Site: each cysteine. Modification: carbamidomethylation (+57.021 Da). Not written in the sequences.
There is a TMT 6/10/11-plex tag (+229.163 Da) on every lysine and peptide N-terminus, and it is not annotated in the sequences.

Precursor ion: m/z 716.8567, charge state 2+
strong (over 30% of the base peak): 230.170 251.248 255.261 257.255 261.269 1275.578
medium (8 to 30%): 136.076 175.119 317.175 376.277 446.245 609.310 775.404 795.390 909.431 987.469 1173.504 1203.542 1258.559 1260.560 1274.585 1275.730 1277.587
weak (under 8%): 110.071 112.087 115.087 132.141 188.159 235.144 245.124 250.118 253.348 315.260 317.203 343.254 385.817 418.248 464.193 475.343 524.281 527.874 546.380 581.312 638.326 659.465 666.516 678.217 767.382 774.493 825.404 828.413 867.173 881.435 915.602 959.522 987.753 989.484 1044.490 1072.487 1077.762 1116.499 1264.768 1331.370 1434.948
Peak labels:
112.09,imm R-NH3
136.08,imm Y
175.12,y1
230.17,whole tag
245.12,y2-NH3
317.20,b1
418.25,a2
446.25,b2
524.28,y4
581.31,a3
609.31,b3
638.33,y5
795.39,b4
881.44,a5
909.43,b5
987.47,y7
1072.49,b6
Best match: SEYWNYVSR, probability 0.99
Mods: only the fixed ones
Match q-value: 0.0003
Organism: Mytilus galloprovincialis
Neutral mass: 1431.699 Da
Order not shown by the fragments: V7-S8

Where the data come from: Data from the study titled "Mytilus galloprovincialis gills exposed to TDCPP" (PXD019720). The biological material was derived from Mytilus galloprovincialis. Recorded for this sample: run type: fraction series; material: gills; mixed conditions: control, solvent control (acetone) and TDCPP 10 µg/L at 7 and 28 days; extract: high pH reversed-phase peptide fraction; fraction: fraction 4. Peptides were generated by digestion with trypsin. What were the spectra measured on? LTQ Orbitrap Elite.